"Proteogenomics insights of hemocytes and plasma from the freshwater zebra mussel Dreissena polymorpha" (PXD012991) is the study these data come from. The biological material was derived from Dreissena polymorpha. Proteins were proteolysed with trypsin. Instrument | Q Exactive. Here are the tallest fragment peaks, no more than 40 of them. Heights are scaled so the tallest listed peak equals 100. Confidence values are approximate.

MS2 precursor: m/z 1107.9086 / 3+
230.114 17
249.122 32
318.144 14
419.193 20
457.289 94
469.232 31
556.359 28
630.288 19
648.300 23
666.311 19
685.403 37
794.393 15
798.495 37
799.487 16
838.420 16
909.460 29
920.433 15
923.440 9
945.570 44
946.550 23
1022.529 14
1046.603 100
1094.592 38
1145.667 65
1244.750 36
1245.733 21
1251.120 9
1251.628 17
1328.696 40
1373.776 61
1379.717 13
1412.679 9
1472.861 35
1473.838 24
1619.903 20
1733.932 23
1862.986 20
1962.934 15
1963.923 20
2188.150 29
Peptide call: TFSTQTPIEEPEVENFVEVVTFIEVPGKR, probability 0.90
Mods: none
Molecular formula: C151H233N35O49
Precursor error: +6.7 ppm
Share of listed intensity explained: 75%
Bonds covered: 16 of 28
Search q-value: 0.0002
Observed mass: 3320.704 Da
Matched peaks: 457.289 -> y4 | 556.359 -> y5 | 685.403 -> y6 | 798.495 -> y7 | 945.570 -> y8 | 1046.603 -> y9 | 1145.667 -> y10 | 1244.750 -> y11 | 1373.776 -> y12 | 1472.861 -> y13 | 1619.903 -> y14 | 1733.932 -> y15 | 1862.986 -> y16 | 2188.150 -> y19 | 1094.592 -> y19++ | 1328.696 -> y23++ | 249.122 -> b2 | 666.311 -> b6 | 318.144 -> b3-H2O | 419.193 -> b4-H2O | 648.300 -> b6-H2O | 230.114 -> int TQ | 469.232 -> int PIEE